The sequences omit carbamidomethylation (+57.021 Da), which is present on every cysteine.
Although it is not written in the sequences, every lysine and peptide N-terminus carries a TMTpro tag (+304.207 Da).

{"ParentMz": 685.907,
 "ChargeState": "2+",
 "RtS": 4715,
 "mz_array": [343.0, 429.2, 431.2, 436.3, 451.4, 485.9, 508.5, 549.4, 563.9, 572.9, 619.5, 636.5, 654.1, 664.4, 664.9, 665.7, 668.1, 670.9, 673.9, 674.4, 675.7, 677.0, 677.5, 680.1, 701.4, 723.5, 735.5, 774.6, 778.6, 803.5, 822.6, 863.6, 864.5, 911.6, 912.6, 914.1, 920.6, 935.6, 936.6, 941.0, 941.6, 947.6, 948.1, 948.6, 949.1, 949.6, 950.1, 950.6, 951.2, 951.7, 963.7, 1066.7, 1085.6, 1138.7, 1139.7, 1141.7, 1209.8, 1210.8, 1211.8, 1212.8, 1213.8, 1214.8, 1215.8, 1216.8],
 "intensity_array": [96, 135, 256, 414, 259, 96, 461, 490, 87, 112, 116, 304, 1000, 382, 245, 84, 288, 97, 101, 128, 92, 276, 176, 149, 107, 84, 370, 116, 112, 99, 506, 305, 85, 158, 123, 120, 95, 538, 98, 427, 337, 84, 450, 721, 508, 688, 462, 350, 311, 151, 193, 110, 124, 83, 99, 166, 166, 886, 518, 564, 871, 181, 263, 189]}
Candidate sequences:
  M(ox)PSARGK: 0.65
  MP(ox)SARGK: 0.30
Matched peaks for the leading candidate: 451.4: y1, 508.5: y2, 549.4: b2, 636.5: b3, 677.0: parent-H2O++, 735.5: y4, 822.6: y5, 863.6: b5, 864.5: b5 isotope, 920.6: b6

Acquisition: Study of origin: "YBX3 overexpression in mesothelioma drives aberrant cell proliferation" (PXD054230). The sample was sourced from Homo sapiens. The sample: material: cultured cells; extract: OOPS interface (RNA-bound proteins); mixed conditions: mesothelioma patient-derived cell lines 7T, 8T, 13T and healthy primary control cells. Protease: trypsin. MS2 spectra: CID, acquired on Orbitrap Fusion Lumos. The fragment scans are low resolution (about ±0.5 m/z).